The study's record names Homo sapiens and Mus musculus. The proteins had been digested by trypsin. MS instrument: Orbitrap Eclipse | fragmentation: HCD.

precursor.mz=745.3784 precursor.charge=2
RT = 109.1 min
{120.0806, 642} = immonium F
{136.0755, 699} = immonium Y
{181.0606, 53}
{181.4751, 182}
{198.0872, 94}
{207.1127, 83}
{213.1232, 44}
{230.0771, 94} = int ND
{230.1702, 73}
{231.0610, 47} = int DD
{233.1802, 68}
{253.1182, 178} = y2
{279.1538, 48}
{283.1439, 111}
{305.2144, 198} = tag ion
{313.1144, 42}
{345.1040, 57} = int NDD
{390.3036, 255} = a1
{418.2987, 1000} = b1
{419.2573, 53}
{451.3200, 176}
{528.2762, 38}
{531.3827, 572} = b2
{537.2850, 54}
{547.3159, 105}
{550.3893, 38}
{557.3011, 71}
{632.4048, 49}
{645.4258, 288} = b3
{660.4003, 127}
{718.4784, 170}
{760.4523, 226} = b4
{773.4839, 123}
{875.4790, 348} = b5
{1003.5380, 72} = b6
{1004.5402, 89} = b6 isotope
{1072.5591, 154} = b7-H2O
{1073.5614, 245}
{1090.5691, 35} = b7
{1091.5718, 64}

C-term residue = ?
That is alanine (A).

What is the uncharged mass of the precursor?
1488.742 Da. Working: subtract the proton mass 1.00728 from the m/z, then multiply by 2.

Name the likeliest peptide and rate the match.
[TMTpro]-IINDDQSFYA
How sure: confident, 99%

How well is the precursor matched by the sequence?
The calculated m/z is 745.3783, so the error is +0.1 ppm.

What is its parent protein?
Dihydropyrimidinase-related protein 1 (Crmp1, P97427, Mus musculus), residues 24 to 33.

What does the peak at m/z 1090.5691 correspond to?
m/z 1090.5691 represents b7, namely the first 7 residues (IINDDQS), charge 1+.